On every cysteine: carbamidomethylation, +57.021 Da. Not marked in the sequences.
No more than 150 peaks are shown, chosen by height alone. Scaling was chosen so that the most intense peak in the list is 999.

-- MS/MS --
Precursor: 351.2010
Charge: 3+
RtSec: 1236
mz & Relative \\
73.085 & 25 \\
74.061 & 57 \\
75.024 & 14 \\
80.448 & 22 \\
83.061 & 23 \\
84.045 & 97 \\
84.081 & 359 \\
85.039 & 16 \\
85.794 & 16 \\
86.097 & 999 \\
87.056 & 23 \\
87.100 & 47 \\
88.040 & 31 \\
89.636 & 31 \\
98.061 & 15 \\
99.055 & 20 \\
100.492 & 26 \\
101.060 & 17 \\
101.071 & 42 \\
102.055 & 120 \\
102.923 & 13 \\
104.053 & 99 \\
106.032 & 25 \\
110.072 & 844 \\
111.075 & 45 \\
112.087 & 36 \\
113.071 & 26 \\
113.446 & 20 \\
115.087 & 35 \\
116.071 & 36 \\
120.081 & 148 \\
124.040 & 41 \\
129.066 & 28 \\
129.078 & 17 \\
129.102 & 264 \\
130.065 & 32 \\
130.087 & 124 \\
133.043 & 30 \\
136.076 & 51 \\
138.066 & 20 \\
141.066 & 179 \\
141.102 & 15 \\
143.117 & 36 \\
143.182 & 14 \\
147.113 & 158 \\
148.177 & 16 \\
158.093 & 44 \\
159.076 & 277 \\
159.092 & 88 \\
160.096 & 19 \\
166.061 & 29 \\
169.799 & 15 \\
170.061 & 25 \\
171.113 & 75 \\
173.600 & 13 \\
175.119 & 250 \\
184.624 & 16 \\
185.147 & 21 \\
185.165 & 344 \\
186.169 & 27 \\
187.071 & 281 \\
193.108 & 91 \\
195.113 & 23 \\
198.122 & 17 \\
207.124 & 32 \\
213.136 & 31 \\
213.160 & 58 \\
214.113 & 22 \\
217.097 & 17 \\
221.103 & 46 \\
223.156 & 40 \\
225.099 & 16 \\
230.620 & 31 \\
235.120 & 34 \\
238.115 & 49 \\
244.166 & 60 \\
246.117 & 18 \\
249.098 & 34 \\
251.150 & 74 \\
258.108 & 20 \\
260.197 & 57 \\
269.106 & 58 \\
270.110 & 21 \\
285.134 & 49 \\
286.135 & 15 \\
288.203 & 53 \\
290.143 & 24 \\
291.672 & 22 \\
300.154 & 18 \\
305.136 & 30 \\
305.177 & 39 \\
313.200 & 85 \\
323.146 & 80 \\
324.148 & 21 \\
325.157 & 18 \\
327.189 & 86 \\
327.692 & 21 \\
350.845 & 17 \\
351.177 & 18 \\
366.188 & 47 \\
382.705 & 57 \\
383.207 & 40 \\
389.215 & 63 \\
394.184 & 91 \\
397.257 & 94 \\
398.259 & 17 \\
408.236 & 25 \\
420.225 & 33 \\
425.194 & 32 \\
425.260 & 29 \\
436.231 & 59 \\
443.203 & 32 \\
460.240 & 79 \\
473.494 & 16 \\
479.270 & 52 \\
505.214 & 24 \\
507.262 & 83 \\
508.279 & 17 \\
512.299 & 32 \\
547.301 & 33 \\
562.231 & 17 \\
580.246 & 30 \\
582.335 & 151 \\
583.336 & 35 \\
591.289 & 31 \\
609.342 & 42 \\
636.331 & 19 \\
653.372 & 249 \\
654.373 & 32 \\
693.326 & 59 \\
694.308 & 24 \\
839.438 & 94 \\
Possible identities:
* VLGEAGQHIK	99%
Modified residues: none
Calculated monoisotopic mass: 1050.5822 Da
Explained intensity: 63%
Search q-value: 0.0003
Order taken from the database: V1-L2, G3-E4, G6-Q7
Annotated peaks: {"74.061": "y1 2+", "84.045": "immonium E-H2O", "84.081": "immonium K-NH3", "86.097": "immonium L/I", "87.100": "immonium L/I isotope", "101.071": "immonium Q", "102.055": "immonium E", "110.072": "immonium H", "111.075": "immonium H isotope", "129.066": "internal AG", "129.102": "y1-H2O", "130.087": "y1-NH3", "143.117": "internal LG-CO", "147.113": "y1", "159.076": "internal GE-CO", "171.113": "internal LG", "185.165": "a2", "186.169": "a2 isotope", "187.071": "internal GE", "213.160": "b2", "223.156": "internal HI-CO", "251.150": "internal HI", "258.108": "internal GEA", "260.197": "y2", "291.672": "y5 2+", "300.154": "internal LGE", "323.146": "internal GQH", "324.148": "internal GQH isotope", "327.189": "y6 2+", "327.692": "y6 2+ isotope", "382.705": "y7-H2O 2+", "383.207": "y7-H2O 2+ isotope", "394.184": "internal AGQH", "397.257": "y3", "398.259": "y3 isotope", "420.225": "y8 2+", "436.231": "internal GQHI", "582.335": "y5", "583.336": "y5 isotope", "653.372": "y6", "654.373": "y6 isotope", "839.438": "y8"}

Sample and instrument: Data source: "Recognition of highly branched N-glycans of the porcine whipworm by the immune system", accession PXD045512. Sample: Trichuris suis. The protein sample was treated with trypsin for digestion. Acquisition was done on Q Exactive.